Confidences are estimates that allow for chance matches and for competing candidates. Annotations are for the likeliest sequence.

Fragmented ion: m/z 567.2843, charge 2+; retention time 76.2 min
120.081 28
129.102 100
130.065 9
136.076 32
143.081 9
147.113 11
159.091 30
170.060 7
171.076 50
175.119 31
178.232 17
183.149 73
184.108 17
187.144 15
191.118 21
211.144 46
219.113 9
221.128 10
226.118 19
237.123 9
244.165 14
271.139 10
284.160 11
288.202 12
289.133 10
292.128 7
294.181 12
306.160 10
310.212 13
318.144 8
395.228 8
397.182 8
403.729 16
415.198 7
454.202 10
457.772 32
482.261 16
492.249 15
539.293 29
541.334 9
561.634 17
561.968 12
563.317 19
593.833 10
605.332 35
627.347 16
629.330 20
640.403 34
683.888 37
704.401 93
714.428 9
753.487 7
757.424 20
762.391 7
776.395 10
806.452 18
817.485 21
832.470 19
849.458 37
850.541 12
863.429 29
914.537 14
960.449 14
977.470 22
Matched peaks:
  129.102 a1
  863.429 y7
  120.081 F immonium
  977.470 y8
  629.330 y5
  482.261 y4
  960.449 y8-17
  294.181 y2
  147.113 y1
  271.139 b2
  306.160 y5-18^2
  776.395 y6
  395.228 y3
Proposed sequence: (cam)-VNSFFSTFK
Confidence in the match: high
PTMs: carbamidomethylation on the N-terminus; Chemical formula: C54H76N12O15; Monoisotopic mass: 1132.5553 Da; Error: -1.1 ppm; Matched intensity: 22%; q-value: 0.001; Protein match: Apolipoprotein A-IV (APOA4, P06727); Position in protein: 351-359; Organism: Homo sapiens

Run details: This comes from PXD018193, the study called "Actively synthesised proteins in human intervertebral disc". The sample comes from Homo sapiens. Sample conditions: material: annulus fibrosus; treatment: ex vivo explant culture with heavy arginine and lysine in hypoxia (1% oxygen); time: 7 days; medium: arginine- and lysine-free alpha-MEM with 10% dialysed FBS, Arg6 and Lys4. The proteins were cleaved with trypsin. Spectra from Orbitrap Fusion Lumos, fragmentation method HCD.